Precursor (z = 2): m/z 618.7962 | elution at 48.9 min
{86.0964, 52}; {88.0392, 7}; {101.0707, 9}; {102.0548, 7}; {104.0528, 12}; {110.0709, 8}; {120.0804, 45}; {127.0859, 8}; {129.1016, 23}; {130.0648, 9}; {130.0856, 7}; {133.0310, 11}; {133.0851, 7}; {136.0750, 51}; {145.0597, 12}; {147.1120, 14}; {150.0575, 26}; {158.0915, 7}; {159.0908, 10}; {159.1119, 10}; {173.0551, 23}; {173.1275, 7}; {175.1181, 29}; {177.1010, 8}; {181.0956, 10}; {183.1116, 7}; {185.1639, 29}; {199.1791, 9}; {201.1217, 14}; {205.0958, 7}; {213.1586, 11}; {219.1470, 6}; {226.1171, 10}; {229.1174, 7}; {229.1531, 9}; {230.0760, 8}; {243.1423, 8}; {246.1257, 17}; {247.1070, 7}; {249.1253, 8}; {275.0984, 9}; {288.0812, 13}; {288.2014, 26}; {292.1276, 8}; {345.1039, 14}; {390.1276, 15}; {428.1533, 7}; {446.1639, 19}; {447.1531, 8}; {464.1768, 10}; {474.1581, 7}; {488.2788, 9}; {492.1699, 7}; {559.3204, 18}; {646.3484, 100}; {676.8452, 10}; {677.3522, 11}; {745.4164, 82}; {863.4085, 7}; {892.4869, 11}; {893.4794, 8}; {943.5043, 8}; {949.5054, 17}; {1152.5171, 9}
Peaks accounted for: 175.1181 y1 +R, 288.2014 y2 +L, 488.2788 y4 +AE, 559.3204 y5 +A, 646.3484 y6 +S, 745.4164 y7 +V, 892.4869 y8 +F, 949.5054 y9 +G, 173.0551 b2 +DG, 288.0812 b3 +N(+0.98), 345.1039 b4 +G, 492.1699 b5 +F, 158.0915 y1-NH3, 474.1581 b5-H2O, 88.0392 a1, 145.0597 a2, 464.1768 a5, 177.1010 internal GF-CO, 205.0958 internal GF, 230.0760 internal GN(+0.98)G, 86.0964 imm(L/I), 102.0548 imm(E), 120.0804 imm(F)
Rank 1: DGN(+0.98)GFVSAAELR
Estimated probability: 99%
PTMs: deamidation on N3
Chemical formula: C52H81N15O20
Bonds covered: 9 of 11
From protein: Calmodulin-like protein 3 (CALML3, P27482)
Measured neutral mass: 1235.578 Da
Residues whose order the peaks leave open: D1-G2, A9-E10

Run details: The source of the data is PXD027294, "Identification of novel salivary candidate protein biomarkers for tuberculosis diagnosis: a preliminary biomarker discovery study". Organism(s): Homo sapiens. Sample conditions: material: saliva. Protease used: trypsin. The peptide ions were fragmented by HCD; the mass spectrometer was Q Exactive.